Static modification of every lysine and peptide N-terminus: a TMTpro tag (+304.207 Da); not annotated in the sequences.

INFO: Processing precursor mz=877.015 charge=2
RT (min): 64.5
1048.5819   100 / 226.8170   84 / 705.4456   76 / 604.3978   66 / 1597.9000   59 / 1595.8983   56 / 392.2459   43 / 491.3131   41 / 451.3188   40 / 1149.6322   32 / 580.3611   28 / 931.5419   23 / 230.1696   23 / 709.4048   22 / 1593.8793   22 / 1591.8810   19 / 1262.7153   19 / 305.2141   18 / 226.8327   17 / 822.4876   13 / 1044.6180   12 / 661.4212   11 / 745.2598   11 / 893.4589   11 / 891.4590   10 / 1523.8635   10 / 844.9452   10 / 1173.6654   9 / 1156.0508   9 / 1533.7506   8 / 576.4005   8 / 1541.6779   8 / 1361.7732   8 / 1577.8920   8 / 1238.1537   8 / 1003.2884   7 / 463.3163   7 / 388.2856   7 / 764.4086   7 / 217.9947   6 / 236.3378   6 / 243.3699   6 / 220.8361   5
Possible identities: {"SVITPEIEQ[Deamidated]K": "confident"}
Calculated monoisotopic mass: 1752.0166 Da
Bonds covered: 8 of 9
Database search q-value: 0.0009
Precursor neutral mass: 1752.015 Da
Order not fixed by the main ion series: P5-E6
Fragment assignments: {"451.3188": "y1", "580.3611": "y2", "709.4048": "y3", "822.4876": "y4", "1048.5819": "y6", "1149.6322": "y7", "1262.7153": "y8", "1361.7732": "y9", "392.2459": "b1", "491.3131": "b2", "604.3978": "b3", "705.4456": "b4", "931.5419": "b6", "1044.6180": "b7", "1173.6654": "b8", "463.3163": "a2", "576.4005": "a3", "305.2141": "intact tag"}

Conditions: Protease used: trypsin. Source instrument: Orbitrap Fusion Lumos.